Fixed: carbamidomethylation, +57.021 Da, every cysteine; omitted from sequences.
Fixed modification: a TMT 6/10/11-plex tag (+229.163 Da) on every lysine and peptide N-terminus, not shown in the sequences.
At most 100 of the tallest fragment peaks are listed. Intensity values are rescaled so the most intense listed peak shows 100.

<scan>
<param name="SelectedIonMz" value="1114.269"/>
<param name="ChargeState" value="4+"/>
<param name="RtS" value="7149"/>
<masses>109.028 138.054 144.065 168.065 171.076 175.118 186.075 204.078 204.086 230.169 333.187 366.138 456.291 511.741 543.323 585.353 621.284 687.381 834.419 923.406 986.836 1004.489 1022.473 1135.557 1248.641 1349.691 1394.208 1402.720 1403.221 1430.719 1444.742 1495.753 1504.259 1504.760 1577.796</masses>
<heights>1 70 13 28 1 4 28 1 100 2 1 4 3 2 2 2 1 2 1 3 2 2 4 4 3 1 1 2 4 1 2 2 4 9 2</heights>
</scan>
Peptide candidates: {"GCSSSTNVLLTLDNNVVNGSSPAIR, glycosylated (about 1648 Da of glycan, composition uncertain), taking the precursor as the M+2 isotope peak": "fairly high"}
Precursor neutral mass: 4453.047 Da
Fragment matches:
- 204.086: HexNAc oxonium
- 138.054: HexNAc fragment oxonium
- 168.065: HexNAc-2H2O oxonium
- 186.075: HexNAc-H2O oxonium
- 144.065: HexNAc fragment oxonium
- 1504.760: Y1++ isotope
- 366.138: HexHexNAc oxonium
- 1022.473: b8
- 175.118: y1
- 1504.259: Y1++
- 1403.221: Y0++ isotope
- 1135.557: b9
- 456.291: y4
- 923.406: b7
- 1248.641: b10
- 687.381: y7
- 230.169: tag ion
- 1577.796: b13
- 543.323: y5
- 1402.720: Y0++
- 1349.691: b11
- 621.284: b4

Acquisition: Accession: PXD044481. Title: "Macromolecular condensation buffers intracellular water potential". Species: Mus musculus. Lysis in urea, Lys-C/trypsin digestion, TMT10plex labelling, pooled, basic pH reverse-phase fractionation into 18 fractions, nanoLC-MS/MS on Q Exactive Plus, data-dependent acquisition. Sample details: material: primary lung fibroblasts; tmt channels: control, hypoosmotic, hyperosmotic, low temperature, high temperature (duplicates) mixed in one run. Protein digestion was performed with trypsin. Fragmentation = HCD.